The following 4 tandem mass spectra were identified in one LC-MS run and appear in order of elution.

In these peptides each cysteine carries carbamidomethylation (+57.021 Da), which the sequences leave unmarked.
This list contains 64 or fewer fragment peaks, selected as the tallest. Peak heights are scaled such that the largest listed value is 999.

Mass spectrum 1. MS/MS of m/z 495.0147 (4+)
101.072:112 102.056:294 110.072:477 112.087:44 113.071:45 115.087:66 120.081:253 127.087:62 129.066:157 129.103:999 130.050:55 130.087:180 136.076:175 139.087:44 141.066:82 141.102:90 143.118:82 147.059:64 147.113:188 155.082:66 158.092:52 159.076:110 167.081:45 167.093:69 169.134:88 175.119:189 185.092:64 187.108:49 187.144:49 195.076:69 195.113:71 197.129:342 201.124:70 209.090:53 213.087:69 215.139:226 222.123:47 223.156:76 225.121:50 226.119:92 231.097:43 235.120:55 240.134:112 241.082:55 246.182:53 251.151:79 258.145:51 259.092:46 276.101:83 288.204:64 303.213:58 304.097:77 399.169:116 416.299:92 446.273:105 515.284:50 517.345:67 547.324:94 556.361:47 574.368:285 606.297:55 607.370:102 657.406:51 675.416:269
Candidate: [Carbamyl]-ELMEEKKEEITGTLRK
Probability: 0.90
Ion assignments: 147.113 y1+; 303.213 y2+; 416.299 y3+; 517.345 y4+; 574.368 y5+; 675.416 y6+; 129.103 y1-H2O+; 130.087 y1-NH3+; 556.361 y5-H2O+; 657.406 y6-H2O+; 515.284 y9-NH3++; 399.169 b3-H2O+; 258.145 a2+; 102.056 imm. E; 112.087 imm. R-NH3

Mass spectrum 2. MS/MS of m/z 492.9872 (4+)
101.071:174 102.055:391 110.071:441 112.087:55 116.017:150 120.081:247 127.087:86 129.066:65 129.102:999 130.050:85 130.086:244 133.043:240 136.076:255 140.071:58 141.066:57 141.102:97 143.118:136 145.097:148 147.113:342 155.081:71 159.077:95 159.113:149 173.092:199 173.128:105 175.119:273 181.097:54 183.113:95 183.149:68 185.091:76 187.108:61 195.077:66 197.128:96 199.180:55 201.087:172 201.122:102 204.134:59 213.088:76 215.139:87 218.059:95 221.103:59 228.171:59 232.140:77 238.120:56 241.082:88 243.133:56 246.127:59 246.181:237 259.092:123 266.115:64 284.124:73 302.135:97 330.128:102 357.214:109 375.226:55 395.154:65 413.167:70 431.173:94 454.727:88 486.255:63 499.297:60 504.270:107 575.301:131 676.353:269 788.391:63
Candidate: KKM[Oxidation]EDSVGCLETAEEVK
Probability: 0.90
Ion assignments: 147.113 y1+; 246.181 y2+; 375.226 y3+; 504.270 y4+; 575.301 y5+; 676.353 y6+; 129.102 b2++; 130.086 y1-NH3+; 228.171 y2-H2O+; 357.214 y3-H2O+; 486.255 y4-H2O+; 284.124 DSV-H2O internal; 302.135 DSV internal; 330.128 AEE internal; 102.055 imm. E; 133.043 imm. C(cam)

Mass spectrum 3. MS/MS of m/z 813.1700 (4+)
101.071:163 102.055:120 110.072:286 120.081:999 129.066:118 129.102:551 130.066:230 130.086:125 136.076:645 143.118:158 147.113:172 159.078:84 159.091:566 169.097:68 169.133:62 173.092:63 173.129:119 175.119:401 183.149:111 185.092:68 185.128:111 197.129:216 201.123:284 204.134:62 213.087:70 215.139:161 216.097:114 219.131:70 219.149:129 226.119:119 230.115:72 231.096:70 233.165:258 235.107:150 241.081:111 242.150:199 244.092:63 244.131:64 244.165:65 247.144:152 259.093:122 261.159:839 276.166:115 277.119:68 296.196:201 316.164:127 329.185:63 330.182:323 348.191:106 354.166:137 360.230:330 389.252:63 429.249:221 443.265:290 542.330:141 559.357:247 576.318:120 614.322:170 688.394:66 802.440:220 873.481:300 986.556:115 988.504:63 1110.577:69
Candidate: EEIQSSISGVTAAYNREQLWLANEGLITR via the M+1 peak
Probability: 0.85
Ion assignments: 175.119 y1+; 276.166 y2+; 389.252 y3+; 559.357 y5+; 688.394 y6+; 802.440 y7+; 873.481 y8+; 986.556 y9+; 988.504 y16++; 259.093 b2+; 542.330 y5-NH3+; 241.081 b2-H2O+; 354.166 b3-H2O+; 102.055 a1+; 231.096 a2+; 226.119 SGV-H2O internal; 244.131 SGV internal; 101.071 imm. Q; 136.076 imm. Y; 159.091 imm. W

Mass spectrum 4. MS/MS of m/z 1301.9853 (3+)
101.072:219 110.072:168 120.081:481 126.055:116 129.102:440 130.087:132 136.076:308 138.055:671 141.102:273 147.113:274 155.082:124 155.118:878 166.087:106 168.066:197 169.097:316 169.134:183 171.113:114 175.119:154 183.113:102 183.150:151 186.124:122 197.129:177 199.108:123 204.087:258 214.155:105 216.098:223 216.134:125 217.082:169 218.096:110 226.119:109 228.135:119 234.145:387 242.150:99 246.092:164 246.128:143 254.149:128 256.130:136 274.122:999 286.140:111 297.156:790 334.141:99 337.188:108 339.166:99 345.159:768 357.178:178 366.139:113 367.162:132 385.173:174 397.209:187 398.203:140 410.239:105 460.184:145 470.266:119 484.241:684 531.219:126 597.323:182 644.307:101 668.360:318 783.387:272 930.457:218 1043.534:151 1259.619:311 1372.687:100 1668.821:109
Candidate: [Carbamyl]-VMAVDALASSHPLSTPASEINTPAQISELFDAISYSK
Probability: 0.90
Ion assignments: 147.113 y1+; 234.145 y2+; 397.209 y3+; 199.108 y3++; 484.241 y4+; 597.323 y5+; 668.360 y6+; 783.387 y7+; 930.457 y8+; 1043.534 y9+; 1259.619 y11+; 1372.687 y12+; 274.122 b2+; 345.159 b3+; 129.102 y1-H2O+; 130.087 y1-NH3+; 216.134 y2-H2O+; 246.128 a2+; 141.102 PA-CO internal; 169.097 PA internal; 171.113 AV internal; 214.155 QI-CO internal; 216.098 NT internal; 217.082 SE internal; 228.135 IN internal; 242.150 QI internal; 256.130 PAS internal; 286.140 AVD internal; 297.156 PAQ internal; 334.141 FDA internal; 339.166 EIN-H2O internal; 357.178 EIN internal; 385.173 PASE internal; 398.203 TPAQ internal; 410.239 PAQI internal; 101.072 imm. Q; 110.072 imm. H; 120.081 imm. F; 136.076 imm. Y

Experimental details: The sample derives from Homo sapiens. Cleavage enzyme: trypsin. Fragmentation mode: HCD.